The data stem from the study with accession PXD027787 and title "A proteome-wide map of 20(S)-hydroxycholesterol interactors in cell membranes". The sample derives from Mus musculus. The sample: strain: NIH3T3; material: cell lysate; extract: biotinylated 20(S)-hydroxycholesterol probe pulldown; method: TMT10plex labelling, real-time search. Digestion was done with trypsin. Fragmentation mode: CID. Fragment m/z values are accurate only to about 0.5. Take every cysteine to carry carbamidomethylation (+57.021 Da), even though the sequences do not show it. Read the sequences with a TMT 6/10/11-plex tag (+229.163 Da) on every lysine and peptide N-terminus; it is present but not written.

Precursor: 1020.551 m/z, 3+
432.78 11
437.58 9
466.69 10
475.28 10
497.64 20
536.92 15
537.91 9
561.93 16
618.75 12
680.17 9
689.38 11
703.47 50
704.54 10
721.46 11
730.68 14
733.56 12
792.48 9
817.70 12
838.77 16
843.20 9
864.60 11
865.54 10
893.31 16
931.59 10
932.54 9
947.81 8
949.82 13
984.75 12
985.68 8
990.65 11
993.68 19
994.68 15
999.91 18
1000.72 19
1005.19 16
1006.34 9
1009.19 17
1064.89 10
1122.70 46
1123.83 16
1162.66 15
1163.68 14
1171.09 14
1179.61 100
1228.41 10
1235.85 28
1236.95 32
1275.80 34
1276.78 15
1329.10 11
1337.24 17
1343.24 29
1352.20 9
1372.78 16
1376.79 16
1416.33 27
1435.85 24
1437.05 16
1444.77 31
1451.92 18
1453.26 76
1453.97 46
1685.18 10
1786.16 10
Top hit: SASLDNGGCALTTFSILEEMKK (prob. 99%)
PTMs: only the fixed ones; Intensity explained: 44%; Bonds covered: 13 of 21; From protein: Sterol O-acyltransferase 1 (Soat1, Q61263); Position in protein: 74-95; Stretches of unproven order: S1-S3, N6-G8, C9-A10, T13-F14, S15-I16
Fragment ions: b3 (475.28), y4²⁺ (497.64), y5²⁺ (561.93), b5 (703.47), b5+i (704.54), b13-H2O²⁺ (730.68), y2 (733.56), y3 (864.60), y11²⁺ (893.31), b8 (931.59), y12²⁺ (949.82), y4 (993.68), y5 (1122.70), y5+i (1123.83), b10 (1162.66), y17²⁺ (1179.61), y6 (1235.85), y18²⁺ (1236.95), b11 (1275.80), b11+i (1276.78), b12 (1376.79), y8 (1435.85)